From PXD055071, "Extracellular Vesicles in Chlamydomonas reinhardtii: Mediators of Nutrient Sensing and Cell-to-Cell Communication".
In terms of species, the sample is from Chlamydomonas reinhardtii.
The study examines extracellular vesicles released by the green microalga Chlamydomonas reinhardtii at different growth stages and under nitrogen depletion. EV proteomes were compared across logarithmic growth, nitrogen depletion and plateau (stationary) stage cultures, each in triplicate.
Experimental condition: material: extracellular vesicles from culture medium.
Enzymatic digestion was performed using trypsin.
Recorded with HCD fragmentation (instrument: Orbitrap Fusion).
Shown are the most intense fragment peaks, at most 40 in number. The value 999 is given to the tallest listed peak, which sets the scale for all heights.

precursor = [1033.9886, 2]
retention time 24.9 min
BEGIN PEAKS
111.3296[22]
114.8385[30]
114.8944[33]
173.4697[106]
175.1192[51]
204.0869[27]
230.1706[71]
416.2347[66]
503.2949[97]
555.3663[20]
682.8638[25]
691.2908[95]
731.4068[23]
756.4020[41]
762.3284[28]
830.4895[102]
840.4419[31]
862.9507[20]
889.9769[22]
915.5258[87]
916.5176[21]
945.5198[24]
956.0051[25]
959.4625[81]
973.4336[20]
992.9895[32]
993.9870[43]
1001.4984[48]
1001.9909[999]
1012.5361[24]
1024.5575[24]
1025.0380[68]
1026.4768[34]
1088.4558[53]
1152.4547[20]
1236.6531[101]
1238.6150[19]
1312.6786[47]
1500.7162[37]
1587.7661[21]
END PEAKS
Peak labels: 175.1192 -> y1; 503.2949 -> y5; 731.4068 -> y7; 915.5258 -> y9; 416.2347 -> b2; 691.2908 -> b4; 762.3284 -> b5; 1152.4547 -> b8; 1012.5361 -> y10-H2O; 1312.6786 -> y13-CH4SO; 1088.4558 -> b8-CH4SO; 1001.9909 -> p-CH4SO^2; 230.1706 -> intact tag
What it could be:
1. (+229.16)-ADC(+57.02)DAM(+15.99)QDALLDITGGR - 0.90
Molecular formula: C80[13C]4H140N23[15N]O32S2
Error: +0.7 ppm
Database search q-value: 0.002
Source protein: Uncharacterized protein (CHLRE_12g550400v5, A8IYH1)
Taxon: Chlamydomonas reinhardtii